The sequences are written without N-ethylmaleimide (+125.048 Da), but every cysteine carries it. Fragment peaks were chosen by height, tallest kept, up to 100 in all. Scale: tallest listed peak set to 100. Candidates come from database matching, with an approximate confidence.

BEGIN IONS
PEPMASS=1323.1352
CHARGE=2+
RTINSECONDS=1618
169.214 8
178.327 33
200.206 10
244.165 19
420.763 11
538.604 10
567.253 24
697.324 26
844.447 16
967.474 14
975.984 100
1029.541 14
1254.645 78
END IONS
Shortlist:
1. [-17.0265]-QQAAGGAQPQSQQQPQGQSAAATAQPK (0.60)
2. something unlisted (0.40)
Neutral mass: 2644.256 Da
Fragment annotation: 975.984 (y19++) | 1254.645 (y13) | 697.324 (PQSQQQ internal) | 567.253 (b7) | 244.165 (y2) | 844.447 (y9) | 1029.541 (y11) | 967.474 (y19-NH3++)

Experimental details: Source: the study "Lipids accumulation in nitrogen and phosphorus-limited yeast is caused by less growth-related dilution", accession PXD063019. The study covers Yarrowia lipolytica and Rhodotorula toruloides. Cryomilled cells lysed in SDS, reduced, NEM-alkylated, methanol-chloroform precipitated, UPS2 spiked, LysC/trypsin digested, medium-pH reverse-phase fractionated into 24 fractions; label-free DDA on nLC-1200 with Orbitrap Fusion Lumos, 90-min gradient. Sample details: strain: IFO0880; material: cells; method: label-free data-dependent acquisition, Orbitrap Fusion Lumos. Cleaved with trypsin. Fragmentation mode: HCD.